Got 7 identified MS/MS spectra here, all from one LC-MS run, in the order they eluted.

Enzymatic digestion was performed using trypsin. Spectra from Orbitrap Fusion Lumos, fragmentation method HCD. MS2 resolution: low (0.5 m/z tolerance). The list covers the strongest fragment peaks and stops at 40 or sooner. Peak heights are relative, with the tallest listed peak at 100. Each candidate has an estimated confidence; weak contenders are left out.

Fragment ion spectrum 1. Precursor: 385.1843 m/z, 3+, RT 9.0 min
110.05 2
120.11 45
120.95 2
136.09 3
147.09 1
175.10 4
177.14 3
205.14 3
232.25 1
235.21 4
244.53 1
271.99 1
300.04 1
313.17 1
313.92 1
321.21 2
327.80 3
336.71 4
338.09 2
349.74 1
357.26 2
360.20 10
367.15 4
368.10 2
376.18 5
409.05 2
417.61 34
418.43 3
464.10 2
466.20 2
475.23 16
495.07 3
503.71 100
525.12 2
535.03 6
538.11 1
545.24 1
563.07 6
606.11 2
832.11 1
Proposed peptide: FGDDRPQYR, probability 99%
Modified residues: none; Chemical formula: C50H72N16O16; Share of listed intensity explained: 77%; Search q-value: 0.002
Ion assignments:
  120.11 immonium F
  136.09 immonium Y
  175.10 y1
  177.14 a2
  205.14 b2
  360.20 y5 2+
  417.61 y6 2+
  466.20 y3
  475.23 y7 2+
  503.71 y8 2+
  563.07 y4

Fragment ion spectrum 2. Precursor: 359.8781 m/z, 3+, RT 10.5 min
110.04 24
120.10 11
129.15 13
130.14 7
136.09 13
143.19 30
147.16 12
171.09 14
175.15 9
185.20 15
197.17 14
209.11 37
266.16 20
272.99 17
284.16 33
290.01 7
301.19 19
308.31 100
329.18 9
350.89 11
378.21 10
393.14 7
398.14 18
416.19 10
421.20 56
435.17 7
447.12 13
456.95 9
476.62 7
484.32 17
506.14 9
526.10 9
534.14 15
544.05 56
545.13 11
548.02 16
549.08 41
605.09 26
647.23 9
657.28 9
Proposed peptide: AHVILPYHK, probability 98%
Modified residues: none; Chemical formula: C52H80N14O11; Share of listed intensity explained: 61%; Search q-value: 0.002
Ion assignments:
  110.04 immonium H
  129.15 y1-H2O
  136.09 immonium Y
  147.16 y1
  209.11 b2
  266.16 y2-H2O
  272.99 y4 2+
  284.16 y2
  290.01 b3-H2O
  308.31 b3
  329.18 y5 2+
  398.14 b7 2+
  421.20 b4
  435.17 y7 2+
  447.12 y3
  534.14 b5
  544.05 y4
  545.13 y4 isotope
  657.28 y5

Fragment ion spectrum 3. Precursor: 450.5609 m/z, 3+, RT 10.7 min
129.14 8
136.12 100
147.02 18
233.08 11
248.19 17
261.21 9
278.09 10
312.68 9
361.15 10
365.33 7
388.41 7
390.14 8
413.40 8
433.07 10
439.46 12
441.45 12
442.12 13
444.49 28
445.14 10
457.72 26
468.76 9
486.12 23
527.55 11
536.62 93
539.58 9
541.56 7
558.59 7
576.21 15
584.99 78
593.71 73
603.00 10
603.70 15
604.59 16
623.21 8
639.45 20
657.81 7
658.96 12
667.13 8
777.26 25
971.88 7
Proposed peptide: YNTGHSESILTK, probability 98%
Modified residues: none; Chemical formula: C58H92N16O21; Share of listed intensity explained: 64%; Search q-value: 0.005
Ion assignments:
  136.12 immonium Y
  147.02 y1
  248.19 y2
  278.09 b2
  361.15 y3
  444.49 parent-H2O 3+
  457.72 y8 2+
  486.12 y9 2+ or b9-H2O 2+
  536.62 y10 2+
  584.99 y11-H2O 2+
  593.71 y11 2+
  777.26 y7

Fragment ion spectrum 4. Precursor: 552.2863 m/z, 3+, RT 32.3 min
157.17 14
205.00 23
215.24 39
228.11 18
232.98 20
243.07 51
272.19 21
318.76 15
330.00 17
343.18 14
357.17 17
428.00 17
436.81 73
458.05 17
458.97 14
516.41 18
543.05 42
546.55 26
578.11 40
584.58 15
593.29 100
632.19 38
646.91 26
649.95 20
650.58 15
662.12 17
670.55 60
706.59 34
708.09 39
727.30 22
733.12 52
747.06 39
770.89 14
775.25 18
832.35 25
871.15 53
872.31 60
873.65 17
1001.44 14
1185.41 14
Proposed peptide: IEINPSEPQYVHTK, probability 98%
Modified residues: none; Chemical formula: C74H115N19O24; Share of listed intensity explained: 38%; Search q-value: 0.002
Ion assignments:
  215.24 a2
  243.07 b2
  436.81 y7 2+
  546.55 parent-H2O 3+
  593.29 y10 2+
  649.95 y11 2+
  706.59 y12 2+
  775.25 y6
  872.31 y7
  1001.44 y8
  1185.41 y10

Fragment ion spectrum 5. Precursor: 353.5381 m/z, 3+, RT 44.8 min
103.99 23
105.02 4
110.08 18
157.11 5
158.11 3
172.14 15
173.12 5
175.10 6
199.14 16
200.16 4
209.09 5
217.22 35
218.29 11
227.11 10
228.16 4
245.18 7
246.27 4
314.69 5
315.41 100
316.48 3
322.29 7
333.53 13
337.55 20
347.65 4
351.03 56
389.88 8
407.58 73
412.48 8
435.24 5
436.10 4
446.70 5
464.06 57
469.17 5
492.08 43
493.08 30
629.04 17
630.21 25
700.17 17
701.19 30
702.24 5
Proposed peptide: MLLAHGFLR selected as M+1, probability 90%
Modified residues: none; Chemical formula: C49H80N14O10S; Share of listed intensity explained: 58%
Ion assignments:
  103.99 immonium M
  110.08 immonium H
  175.10 y1
  315.41 y5 2+
  351.03 y6 2+
  407.58 y7 2+
  435.24 y3
  464.06 y8 2+
  492.08 y4
  629.04 y5
  700.17 y6

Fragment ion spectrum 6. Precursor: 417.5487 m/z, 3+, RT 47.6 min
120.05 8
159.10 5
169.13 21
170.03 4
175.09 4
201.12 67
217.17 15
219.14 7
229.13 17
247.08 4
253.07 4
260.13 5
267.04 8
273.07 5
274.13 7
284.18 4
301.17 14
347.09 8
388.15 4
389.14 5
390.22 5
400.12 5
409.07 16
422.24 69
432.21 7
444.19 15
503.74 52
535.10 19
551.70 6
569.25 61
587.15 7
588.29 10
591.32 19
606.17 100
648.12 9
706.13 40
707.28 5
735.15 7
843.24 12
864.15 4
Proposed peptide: LMYHDFGIVR, probability 99%
Modified residues: none; Chemical formula: C58H87N15O14S; Share of listed intensity explained: 46%; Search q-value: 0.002
Ion assignments:
  120.05 immonium F
  175.09 y1
  217.17 a2
  273.07 b4 2+
  274.13 y2
  422.24 y7 2+
  444.19 y4
  503.74 y8 2+
  569.25 y9 2+
  591.32 y5
  706.13 y6
  707.28 y6 isotope
  843.24 y7
  864.15 b7

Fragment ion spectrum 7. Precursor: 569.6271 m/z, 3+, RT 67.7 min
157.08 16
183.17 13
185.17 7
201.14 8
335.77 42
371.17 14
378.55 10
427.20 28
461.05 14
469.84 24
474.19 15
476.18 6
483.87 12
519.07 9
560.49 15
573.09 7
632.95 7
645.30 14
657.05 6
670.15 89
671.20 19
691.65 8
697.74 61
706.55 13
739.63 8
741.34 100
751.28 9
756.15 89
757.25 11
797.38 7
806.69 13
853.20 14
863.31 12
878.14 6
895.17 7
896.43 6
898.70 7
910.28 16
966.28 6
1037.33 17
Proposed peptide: YHC(nem)LNPIAPVGIER, probability 90%
Modified residues: N-ethylmaleimide on C3; Chemical formula: C77H119N21O21S; Share of listed intensity explained: 62%; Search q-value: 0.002
Ion assignments:
  335.77 y6 2+
  371.17 y7 2+
  378.55 b5 2+
  427.20 b6 2+
  474.19 y4
  476.18 y9 2+
  483.87 b7 2+
  519.07 b8 2+
  573.09 y5
  670.15 y6
  671.20 y6 isotope
  741.34 y7
  756.15 b5
  757.25 b5 isotope
  853.20 b6
  966.28 b7
  1037.33 b8